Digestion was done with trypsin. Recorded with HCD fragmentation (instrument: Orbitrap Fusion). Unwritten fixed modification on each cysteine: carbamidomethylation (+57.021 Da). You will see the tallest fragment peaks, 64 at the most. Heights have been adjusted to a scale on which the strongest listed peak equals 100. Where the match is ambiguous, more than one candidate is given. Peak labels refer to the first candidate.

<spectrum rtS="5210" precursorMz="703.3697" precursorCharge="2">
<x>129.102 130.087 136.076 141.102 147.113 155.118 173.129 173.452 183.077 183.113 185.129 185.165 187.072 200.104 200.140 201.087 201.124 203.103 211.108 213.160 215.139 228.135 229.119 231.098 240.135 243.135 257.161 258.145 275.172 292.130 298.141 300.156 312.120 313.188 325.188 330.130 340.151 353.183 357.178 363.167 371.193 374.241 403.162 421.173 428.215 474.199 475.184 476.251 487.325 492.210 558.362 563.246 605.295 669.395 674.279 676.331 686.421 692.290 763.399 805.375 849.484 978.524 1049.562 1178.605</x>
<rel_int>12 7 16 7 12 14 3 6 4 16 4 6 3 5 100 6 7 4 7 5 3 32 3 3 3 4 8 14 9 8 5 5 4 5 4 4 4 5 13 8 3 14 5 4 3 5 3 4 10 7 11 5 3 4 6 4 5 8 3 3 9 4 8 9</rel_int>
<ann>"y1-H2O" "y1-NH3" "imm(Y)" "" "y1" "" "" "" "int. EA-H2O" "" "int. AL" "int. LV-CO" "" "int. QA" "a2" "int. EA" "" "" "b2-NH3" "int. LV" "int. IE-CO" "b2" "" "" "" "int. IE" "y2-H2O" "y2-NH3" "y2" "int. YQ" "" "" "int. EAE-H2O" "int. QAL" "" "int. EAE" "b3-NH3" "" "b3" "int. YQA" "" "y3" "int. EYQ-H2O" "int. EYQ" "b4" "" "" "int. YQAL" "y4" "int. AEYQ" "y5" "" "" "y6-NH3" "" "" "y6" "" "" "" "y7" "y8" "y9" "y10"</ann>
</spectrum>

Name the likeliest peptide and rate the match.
{"NIEAEYQALVQK": "very strong, 99%"}

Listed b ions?
b2, b3 and b4.

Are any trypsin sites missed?
The peptide contains none.

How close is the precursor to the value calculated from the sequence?
Against the calculated m/z of 703.3697, the error is 0.0 ppm.

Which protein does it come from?
Adhesion protein FadA (C7Y58_02560, A0ABN5J1J2), residues 35 to 46; the same sequence is also encoded elsewhere (other genes: 1).